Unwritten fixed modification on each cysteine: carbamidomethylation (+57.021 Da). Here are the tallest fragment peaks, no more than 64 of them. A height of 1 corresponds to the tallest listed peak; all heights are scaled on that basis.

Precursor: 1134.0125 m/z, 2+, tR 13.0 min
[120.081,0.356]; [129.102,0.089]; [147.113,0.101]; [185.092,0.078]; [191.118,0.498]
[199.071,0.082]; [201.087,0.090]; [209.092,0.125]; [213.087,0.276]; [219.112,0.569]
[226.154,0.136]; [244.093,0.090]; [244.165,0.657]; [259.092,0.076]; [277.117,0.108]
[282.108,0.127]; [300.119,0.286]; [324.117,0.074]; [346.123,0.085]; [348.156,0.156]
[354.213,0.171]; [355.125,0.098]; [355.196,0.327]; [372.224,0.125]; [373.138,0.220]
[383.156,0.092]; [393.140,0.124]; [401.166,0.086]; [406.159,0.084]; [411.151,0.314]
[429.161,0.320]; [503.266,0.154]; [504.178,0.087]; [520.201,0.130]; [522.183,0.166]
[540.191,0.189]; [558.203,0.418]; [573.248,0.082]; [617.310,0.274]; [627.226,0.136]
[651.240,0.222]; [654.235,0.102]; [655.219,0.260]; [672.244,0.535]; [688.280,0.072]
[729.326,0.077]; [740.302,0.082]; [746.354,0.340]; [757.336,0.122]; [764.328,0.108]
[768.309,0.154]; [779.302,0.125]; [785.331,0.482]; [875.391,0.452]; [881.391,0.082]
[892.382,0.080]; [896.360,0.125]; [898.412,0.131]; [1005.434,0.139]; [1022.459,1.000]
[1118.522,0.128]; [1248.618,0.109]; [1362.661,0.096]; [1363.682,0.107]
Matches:
  FAEPDSEENIIFEENMQPK, very strong, 99%
PTMs: none
Explained intensity: 68%
Measured neutral mass: 2266.010 Da
Annotation: 120.08 Imm-F; 129.10 y1-H2O; 147.11 y1; 185.09 PD-CO internal; 191.12 a2; 201.09 AE internal; 213.09 PD internal; 219.11 b2; 226.15 y2-H2O; 244.09 EN internal; 244.17 y2; 259.09 EE internal; 277.12 FE internal; 282.11 PDS-H2O internal; 300.12 PDS internal; 346.12 SEE internal; 348.16 b3; 354.21 y3-H2O; 355.20 y3-NH3; 372.22 y3; 406.16 FEE internal; 429.16 EPDS internal; 503.27 y4; 504.18 EENM internal; 520.20 FEEN internal; 558.20 PDSEE internal; 617.31 y5; 672.24 PDSEEN internal; 729.33 y6-NH3; 746.35 y6; 875.39 y7; 1005.43 y8-NH3; 1022.46 y8; 1118.52 y9-NH3; 1248.62 y10; 1362.66 y11

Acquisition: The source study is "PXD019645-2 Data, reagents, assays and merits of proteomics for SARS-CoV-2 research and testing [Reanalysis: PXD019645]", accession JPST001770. Proteolysis was carried out with trypsin. Instrument of acquisition: Orbitrap Fusion Lumos.